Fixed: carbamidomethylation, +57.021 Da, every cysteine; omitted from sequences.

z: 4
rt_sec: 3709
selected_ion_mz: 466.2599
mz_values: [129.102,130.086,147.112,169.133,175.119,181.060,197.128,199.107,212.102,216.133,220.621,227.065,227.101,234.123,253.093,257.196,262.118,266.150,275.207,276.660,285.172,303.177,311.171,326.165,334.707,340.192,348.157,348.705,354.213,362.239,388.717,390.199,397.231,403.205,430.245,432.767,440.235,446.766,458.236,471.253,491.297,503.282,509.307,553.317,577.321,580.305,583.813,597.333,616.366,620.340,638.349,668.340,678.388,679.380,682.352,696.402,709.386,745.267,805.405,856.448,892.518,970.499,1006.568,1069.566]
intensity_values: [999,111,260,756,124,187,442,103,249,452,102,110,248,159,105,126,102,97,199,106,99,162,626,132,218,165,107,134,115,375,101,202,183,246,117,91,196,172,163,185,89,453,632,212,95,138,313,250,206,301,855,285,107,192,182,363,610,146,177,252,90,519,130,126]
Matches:
1. KKNPEVPVNFAEFSKK	near certain
Calculated monoisotopic mass: 1861.0098 Da
Intensity explained: 73%
Source protein: High mobility group protein B3 (HMGB3, O15347)
Protein's organism: Homo sapiens
Assigned peaks:
ion	m/z
b2++	129.102
y1-NH3+	130.086
y1+	147.112
VP-CO internal	169.133
VP internal	197.128
PE-CO internal	199.107
NP internal	212.102
SK internal	216.133
PE internal	227.101
NF-CO internal	234.123
b2+	257.196
NF internal	262.118
y2+	275.207
PVN internal	311.171
b6-NH3++	340.192
FAE internal	348.157
b6++	348.705
b3-NH3+	354.213
y3+	362.239
b7-NH3++	388.717
b7++	397.231
b8++	446.766
PVNF internal	458.236
y4-H2O+	491.297
y4+	509.307
b10++	577.321
b5-NH3+	580.305
y10++	583.813
b5+	597.333
y5-H2O+	620.340
y5+	638.349
b6-H2O+	678.388
b6-NH3+	679.380
b6+	696.402
y6+	709.386
y7+	856.448
b8+	892.518
y8+	970.499
b9+	1006.568
y9+	1069.566

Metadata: Source species: Homo sapiens. Experimental condition: material: cultured cells; fraction: HILIC fraction 13. The proteins underwent trypsin digestion. The technique used to fragment the peptides was HCD.